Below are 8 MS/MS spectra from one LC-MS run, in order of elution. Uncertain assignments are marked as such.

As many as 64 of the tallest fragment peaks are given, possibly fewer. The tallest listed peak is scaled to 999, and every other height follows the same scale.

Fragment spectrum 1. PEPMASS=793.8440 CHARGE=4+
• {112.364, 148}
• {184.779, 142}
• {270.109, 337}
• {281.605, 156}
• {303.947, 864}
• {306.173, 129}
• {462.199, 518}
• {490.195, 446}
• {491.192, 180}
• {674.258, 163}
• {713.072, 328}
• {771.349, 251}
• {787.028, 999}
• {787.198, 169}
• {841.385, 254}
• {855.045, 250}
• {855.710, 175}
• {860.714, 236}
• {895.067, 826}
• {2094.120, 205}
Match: no confident match

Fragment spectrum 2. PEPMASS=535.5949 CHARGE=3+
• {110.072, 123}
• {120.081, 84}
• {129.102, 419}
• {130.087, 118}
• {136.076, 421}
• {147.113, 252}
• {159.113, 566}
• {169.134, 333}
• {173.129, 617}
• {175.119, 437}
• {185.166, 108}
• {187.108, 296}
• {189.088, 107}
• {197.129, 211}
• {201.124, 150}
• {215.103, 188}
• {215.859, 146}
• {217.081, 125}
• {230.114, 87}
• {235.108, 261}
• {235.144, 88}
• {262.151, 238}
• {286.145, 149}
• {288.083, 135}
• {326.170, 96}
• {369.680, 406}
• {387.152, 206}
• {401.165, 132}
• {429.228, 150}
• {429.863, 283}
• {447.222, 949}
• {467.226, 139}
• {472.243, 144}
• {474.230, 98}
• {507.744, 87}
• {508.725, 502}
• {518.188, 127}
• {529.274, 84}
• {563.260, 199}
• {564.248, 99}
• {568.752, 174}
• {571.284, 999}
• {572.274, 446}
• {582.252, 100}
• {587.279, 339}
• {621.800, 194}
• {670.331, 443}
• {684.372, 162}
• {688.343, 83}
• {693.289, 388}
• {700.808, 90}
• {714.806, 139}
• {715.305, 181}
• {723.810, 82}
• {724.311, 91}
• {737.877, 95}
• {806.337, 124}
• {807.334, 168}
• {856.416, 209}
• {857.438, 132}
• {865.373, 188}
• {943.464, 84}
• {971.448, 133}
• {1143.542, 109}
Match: unassigned
Seems to contain ions of: VDGDLPPDSR [z=2] - 175.119 y1 | 215.103 b2 | 262.151 y2 | 387.152 b4 | 474.230 y4 | 571.284 y5 | 684.372 y6 | 856.416 y8 | 971.448 y9

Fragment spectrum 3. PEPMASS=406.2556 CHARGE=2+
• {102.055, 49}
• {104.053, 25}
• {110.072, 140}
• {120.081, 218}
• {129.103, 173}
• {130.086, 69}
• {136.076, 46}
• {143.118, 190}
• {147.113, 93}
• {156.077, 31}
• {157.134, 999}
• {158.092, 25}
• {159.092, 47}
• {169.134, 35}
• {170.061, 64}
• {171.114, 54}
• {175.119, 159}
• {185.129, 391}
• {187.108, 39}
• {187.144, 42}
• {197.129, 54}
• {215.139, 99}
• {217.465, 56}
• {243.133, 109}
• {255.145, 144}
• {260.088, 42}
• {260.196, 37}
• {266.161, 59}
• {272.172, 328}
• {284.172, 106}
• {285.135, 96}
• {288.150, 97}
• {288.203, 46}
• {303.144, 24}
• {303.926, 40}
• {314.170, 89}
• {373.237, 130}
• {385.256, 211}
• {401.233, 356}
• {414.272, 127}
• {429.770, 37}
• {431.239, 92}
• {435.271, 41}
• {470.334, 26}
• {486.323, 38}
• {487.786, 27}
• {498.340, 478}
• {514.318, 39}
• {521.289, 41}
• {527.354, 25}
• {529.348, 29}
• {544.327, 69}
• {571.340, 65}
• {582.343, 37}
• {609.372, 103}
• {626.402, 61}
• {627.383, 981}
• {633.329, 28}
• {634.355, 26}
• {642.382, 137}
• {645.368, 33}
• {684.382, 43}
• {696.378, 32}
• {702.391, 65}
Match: ALEIIPR
Probability correct: 0.80
Annotation: 102.055 imm(E) | 157.134 a2 | 158.092 y1-NH3 | 175.119 y1 | 185.129 b2 | 215.139 LE-CO internal | 243.133 LE internal | 255.145 y2-NH3 | 272.172 y2 | 314.170 b3 | 385.256 y3 | 498.340 y4 | 609.372 y5-H2O | 627.383 y5

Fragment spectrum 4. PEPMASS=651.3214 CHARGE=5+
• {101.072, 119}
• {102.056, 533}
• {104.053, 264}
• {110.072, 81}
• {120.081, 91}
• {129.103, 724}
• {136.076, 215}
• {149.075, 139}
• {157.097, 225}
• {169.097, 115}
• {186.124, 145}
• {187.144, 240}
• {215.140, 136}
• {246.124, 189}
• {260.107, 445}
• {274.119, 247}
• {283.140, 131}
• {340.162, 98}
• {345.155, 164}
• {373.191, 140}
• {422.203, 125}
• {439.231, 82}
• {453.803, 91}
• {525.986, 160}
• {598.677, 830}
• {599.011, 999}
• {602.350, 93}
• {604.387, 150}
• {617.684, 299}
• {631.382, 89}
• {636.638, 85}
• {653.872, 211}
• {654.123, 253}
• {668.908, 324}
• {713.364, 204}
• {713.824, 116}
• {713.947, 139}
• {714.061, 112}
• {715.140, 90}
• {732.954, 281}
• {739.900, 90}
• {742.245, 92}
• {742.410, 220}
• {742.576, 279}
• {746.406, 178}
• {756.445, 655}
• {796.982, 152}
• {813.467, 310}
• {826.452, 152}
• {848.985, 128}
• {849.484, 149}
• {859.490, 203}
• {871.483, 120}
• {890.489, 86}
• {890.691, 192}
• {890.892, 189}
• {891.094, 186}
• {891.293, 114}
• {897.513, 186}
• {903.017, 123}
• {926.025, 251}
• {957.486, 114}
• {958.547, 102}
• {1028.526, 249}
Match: unidentified

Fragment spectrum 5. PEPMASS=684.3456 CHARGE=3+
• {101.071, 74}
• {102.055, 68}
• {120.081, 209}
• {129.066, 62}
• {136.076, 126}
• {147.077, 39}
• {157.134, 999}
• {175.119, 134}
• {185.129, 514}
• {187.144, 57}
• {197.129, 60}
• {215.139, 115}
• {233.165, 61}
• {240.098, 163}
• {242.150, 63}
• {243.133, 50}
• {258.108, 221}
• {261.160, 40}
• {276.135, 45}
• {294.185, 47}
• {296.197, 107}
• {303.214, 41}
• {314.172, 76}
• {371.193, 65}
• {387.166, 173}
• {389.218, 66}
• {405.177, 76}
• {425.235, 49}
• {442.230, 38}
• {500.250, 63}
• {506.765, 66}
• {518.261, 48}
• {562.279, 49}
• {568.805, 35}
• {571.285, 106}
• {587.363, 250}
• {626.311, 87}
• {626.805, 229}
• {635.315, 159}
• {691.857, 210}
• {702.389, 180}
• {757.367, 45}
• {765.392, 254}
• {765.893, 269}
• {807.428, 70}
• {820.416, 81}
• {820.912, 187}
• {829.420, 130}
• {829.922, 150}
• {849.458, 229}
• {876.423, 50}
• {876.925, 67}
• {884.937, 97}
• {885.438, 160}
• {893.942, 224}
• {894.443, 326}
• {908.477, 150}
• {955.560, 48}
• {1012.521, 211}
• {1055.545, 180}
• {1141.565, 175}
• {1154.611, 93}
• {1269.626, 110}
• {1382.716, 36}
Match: not identified

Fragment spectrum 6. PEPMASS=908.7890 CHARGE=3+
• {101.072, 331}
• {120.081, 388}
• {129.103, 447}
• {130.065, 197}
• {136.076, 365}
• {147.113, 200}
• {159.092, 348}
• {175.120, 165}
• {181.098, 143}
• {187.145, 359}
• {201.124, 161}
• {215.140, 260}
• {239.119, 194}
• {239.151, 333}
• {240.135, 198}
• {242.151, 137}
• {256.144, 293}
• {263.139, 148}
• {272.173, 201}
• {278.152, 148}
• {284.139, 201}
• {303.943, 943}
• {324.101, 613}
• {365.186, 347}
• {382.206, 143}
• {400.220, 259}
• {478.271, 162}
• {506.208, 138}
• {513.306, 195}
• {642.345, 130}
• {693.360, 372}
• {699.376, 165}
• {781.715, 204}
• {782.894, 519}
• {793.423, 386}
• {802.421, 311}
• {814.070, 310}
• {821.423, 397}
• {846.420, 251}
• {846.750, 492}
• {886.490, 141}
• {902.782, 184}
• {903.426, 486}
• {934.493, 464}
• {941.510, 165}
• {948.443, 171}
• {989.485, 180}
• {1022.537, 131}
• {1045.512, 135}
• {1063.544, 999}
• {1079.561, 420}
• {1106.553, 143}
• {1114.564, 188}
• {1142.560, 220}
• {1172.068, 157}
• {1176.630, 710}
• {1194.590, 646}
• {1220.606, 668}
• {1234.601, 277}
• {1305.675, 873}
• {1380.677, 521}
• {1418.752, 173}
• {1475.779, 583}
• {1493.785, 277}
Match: no peptide assigned
Seems to contain ions of: TLQGLEIELQSQLSMK [z=2] - 147.113 y1 | 215.140 b2 | 278.152 y2 | 365.186 y3 | 400.220 b4 | 478.271 y4 | 513.306 b5 | 642.345 b6 | 693.360 y6 | 821.423 y7 | 1063.544 y9 | 1176.630 y10 | 1305.675 y11 | 1418.752 y12 | 1475.779 y13

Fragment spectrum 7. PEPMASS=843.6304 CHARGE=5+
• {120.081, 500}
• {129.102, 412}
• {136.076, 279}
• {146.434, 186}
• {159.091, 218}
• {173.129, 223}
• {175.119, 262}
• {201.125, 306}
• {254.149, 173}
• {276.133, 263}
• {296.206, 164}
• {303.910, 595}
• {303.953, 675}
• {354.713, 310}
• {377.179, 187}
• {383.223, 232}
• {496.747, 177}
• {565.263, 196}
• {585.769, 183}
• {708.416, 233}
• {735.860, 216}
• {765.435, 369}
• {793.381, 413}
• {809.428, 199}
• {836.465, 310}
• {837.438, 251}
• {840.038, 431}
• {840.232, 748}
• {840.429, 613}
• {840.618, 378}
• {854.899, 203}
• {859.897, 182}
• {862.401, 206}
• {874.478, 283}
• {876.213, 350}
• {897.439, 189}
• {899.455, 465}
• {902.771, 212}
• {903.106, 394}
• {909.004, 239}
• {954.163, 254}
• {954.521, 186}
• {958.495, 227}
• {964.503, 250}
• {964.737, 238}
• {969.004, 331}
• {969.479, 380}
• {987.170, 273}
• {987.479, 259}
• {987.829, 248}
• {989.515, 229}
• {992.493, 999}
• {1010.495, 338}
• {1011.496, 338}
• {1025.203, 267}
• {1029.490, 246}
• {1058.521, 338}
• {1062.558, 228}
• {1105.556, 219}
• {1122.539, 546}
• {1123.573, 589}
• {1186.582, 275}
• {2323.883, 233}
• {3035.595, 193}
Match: unassigned

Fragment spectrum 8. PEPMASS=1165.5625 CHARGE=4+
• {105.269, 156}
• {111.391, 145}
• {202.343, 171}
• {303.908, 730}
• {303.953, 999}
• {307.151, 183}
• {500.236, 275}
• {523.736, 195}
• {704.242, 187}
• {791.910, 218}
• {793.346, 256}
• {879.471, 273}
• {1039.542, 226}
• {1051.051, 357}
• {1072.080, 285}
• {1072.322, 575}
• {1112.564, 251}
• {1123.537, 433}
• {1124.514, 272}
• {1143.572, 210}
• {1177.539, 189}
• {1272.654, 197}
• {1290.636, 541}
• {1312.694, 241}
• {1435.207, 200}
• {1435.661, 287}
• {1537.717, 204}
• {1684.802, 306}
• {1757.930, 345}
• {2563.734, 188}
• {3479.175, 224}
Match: none found

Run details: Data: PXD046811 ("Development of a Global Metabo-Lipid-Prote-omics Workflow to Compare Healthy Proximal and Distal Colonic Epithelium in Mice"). Material from Mus musculus was analysed. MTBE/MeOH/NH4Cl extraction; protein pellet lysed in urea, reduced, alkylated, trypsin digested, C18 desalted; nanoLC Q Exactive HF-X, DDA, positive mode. Sample conditions: genotype: wild type; health: healthy. enzyme=trypsin. Peptides were fragmented with HCD and the spectra were recorded on Q Exactive HF-X.